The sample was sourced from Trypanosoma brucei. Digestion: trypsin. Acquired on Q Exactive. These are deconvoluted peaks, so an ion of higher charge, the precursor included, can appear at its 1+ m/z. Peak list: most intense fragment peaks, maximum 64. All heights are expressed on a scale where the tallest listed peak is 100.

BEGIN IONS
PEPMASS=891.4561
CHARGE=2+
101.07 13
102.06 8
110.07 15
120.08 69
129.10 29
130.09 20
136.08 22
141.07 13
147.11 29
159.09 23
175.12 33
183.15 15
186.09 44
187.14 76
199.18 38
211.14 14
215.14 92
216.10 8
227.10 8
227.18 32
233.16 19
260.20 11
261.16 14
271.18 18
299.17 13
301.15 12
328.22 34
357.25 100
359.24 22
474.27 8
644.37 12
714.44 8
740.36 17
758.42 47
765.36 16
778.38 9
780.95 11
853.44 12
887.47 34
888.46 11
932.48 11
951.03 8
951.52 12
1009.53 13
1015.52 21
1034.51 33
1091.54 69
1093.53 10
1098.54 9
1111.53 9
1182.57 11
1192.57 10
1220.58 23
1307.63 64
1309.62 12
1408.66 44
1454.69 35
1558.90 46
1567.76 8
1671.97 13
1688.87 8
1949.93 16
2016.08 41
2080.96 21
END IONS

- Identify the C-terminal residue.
  R, arginine.

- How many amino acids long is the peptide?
  A total of 16 residues.

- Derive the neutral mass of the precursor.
  From (m/z − 1.00728) × 2 we get 1780.898 Da.

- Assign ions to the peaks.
  175.12 (y1), 359.24 (y3), 474.27 (y4), 644.37 (y6), 758.42 (y7), 887.47 (y8), 1034.51 (y9), 1091.54 (y10), 1220.58 (y11), 1307.63 (y12), 1454.69 (y13), 1567.76 (y14), 215.14 (b2), 328.22 (b3), 1192.57 (b11-NH3), 187.14 (a2), 186.09 (int NA), 199.18 (int IL-CO), 227.18 (int IL), 233.16 (int LF-CO), 261.16 (int LF), 102.06 (imm. E), 120.08 (imm. F)

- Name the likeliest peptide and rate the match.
  TILFSEGFENAVDLAR
Reliability: very high
Other candidates: none close

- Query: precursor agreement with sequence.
  The error is -1.1 ppm relative to the theoretical m/z of 891.4571.

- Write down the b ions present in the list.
  b2 and b3.